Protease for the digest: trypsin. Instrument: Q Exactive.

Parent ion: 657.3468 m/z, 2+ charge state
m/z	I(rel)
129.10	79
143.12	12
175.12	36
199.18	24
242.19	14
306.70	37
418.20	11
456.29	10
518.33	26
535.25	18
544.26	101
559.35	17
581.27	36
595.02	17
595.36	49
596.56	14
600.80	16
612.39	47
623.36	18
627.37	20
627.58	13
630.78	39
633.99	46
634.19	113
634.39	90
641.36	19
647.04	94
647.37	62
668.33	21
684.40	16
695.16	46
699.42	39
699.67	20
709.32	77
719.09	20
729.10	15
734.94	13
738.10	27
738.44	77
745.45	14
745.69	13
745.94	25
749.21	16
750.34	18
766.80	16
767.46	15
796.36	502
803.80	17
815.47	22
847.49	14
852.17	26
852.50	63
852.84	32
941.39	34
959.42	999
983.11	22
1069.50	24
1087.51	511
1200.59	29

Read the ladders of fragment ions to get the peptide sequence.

Precursor neutral mass is 1312.679 Da (m/z 657.3468, charge state 2+).

Starting from water plus a proton (19.018), the y series reads from the C-terminus:
y1 175.12: +156.10 = R
y3 418.20: +243.08 = tentatively D + Q, or E + N, order unknown
y4 581.27: +163.07 = Y
y5 709.32: +128.05 = Q
y6 796.36: +87.04 = S
y7 959.42: +163.06 = Y
y8 1087.51: +128.09 = K
y9 1200.59: +113.08 = L/I
Subtract the last y ion from the whole peptide (MH+): 113.10 = L/I

Sequence with mass gaps: LLKYSQY[gap 243.08]R. Read L as L or I.

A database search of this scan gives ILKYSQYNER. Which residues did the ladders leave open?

Gap 243.08 -> NE (243.086)
Whole peptide: calculated 1312.678 Da, measured 1312.679.

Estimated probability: 0.99
Assigned peaks: {"y1": 175.12, "a2": 199.18, "internal-LK": 242.19, "y3": 418.20, "b4": 518.33, "y8-H2O²⁺": 535.25, "y8²⁺": 544.26, "y4": 581.27, "y9²⁺": 600.80, "y5": 709.32, "y6": 796.36, "y7": 959.42, "y8-H2O": 1069.50, "y8": 1087.51, "y9": 1200.59}